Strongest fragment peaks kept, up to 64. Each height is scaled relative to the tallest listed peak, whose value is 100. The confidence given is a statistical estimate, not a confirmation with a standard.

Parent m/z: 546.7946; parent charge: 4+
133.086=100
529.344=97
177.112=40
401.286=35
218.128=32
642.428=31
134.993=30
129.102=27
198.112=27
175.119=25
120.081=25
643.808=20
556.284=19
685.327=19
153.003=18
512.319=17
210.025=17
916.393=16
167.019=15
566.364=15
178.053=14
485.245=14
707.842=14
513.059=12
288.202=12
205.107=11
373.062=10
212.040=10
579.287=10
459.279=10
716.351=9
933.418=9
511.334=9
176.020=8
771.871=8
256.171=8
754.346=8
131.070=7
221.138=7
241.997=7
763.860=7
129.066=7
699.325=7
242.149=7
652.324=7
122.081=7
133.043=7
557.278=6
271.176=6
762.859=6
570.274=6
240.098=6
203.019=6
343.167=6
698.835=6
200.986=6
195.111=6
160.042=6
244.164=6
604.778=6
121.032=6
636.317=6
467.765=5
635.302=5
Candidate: QRAEAEC(cam)AKLEQQIQLIR 99%
PTMs: carbamidomethylation on C7 | Molecular formula: C91H158N30O30S | Theoretical neutral mass: 2183.1481 Da | Mass error: +0.6 ppm | Share of listed intensity explained: 40% | Bond coverage: 12 of 17 | From protein: Rac GTPase-activating protein 1 (Racgap1, Q9WVM1) | Position in protein: 88-105 | Neutral mass: 2183.149 Da
Ions assigned: 133.043 -> imm(C(cam)), 175.119 -> y1+, 271.176 -> y2-NH3+, 288.202 -> y2+, 343.167 -> b6++, 401.286 -> y3+, 485.245 -> b4+, 511.334 -> y4-H2O+, 512.319 -> y4-NH3+, 529.344 -> y4+, 556.284 -> b5+, 579.287 -> b10++, 635.302 -> b11-NH3++, 642.428 -> y5+, 643.808 -> b11++, 685.327 -> b6+, 698.835 -> b12-H2O++, 699.325 -> b12-NH3++, 707.842 -> b12++, 762.859 -> b13-H2O++, 771.871 -> b13++, 916.393 -> b8+

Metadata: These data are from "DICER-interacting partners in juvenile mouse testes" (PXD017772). Organism: Mus musculus. Anti-DICER or rabbit IgG immunoprecipitation from 17–18 dpp testis lysate, on-bead trypsin digestion; Easy-nLC1200 C18 nanoLC, 30 min gradient, Q Exactive HF-X data-dependent HCD top10; Mascot/Proteome Discoverer search. Experimental condition: material: testis lysate; time: 17-18 days postpartum; treatment: anti-DICER immunoprecipitation; extract: immunoprecipitate, on-bead trypsin digest. The proteins underwent trypsin digestion. Fragmentation was carried out by HCD, with Q Exactive HF-X as the instrument.